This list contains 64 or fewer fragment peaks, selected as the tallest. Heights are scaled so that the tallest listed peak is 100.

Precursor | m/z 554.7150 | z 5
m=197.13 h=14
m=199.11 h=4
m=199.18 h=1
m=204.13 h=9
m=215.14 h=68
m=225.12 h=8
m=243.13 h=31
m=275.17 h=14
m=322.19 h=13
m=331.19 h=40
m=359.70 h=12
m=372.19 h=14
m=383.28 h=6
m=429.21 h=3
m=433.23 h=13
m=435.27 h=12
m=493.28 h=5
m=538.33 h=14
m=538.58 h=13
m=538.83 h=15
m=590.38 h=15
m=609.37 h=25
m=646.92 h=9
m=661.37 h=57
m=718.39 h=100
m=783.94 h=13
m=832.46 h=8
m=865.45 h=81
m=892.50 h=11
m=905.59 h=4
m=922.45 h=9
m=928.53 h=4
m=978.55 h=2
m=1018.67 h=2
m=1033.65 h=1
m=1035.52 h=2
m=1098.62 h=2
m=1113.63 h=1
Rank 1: IRIPEPWITPPDLQEKIHIFAQK
Confidence: highly likely
Next best: nothing close
Modified residues: none
Molecular formula: C131H205N33O33
Theoretical neutral mass: 2768.5378 Da
Precursor mass error: +0.3 ppm
Explained intensity: 13%
Residues whose order the peaks leave open: I1-I3, P4-E5, P6-W7, I8-T9, P11-Q14, E15-I19, F20-A21, Q22-K23
Annotation: 609.37 -> b5 | 275.17 -> y2 | 783.94 -> y13^2 | 892.50 -> b7 | 832.46 -> y14^2 | 383.28 -> b3 | 493.28 -> y4 | 1113.63 -> y9
Likely interfering peptide: ELFGPELFR [z=2] - 243.13 -> b2 | 322.19 -> y2 | 435.27 -> y3 | 661.37 -> y5 | 718.39 -> y6 | 865.45 -> y7

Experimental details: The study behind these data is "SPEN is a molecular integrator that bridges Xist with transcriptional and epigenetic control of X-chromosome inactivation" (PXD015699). The specimen is from Mus musculus. enzyme=trypsin. Mass spectrometer: Q Exactive HF-X. Fragmentation method: HCD.